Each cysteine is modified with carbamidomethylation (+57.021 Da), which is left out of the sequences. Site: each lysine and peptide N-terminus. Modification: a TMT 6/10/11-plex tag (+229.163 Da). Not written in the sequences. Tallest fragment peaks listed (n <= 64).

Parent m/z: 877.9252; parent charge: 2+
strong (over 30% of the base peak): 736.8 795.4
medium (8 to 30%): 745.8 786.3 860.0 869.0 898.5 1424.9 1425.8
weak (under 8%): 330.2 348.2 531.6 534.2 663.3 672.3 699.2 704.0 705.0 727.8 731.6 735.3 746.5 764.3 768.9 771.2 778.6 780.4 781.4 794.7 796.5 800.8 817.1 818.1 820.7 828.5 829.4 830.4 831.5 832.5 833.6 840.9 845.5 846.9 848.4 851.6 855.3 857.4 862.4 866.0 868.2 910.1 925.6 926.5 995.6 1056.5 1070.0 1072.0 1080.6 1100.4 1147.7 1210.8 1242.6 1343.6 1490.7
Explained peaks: 699.2 [y6], 857.4 [y8], 735.3 [b5], 898.5 [b6], 1056.5 [b8], 1242.6 [b10], 1343.6 [b11], 1490.7 [b12], 869.0 [precursor-H2O++]
Peptide: VSDGFYGTGETFVF (confidence 0.90)
Modifications: only the fixed ones
Elemental formula: C80[13C]4H116N15[15N]O25
Taxon: Rattus norvegicus
Observed mass: 1753.836 Da
Order not shown by the fragments: V1-F5, G7-T8, G9-E10, V13-F14

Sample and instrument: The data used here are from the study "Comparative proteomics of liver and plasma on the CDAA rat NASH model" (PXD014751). The sample is from Rattus norvegicus. Sample details: strain: Han Wistar (RjHan:WI); time: 12 weeks on diet; diet: CDAA and CSAA animals mixed in one TMT plex. Cleavage enzyme: trypsin. Acquisition details: instrument Orbitrap Fusion Lumos, fragmentation CID. MS2 resolution: low (0.5 m/z tolerance).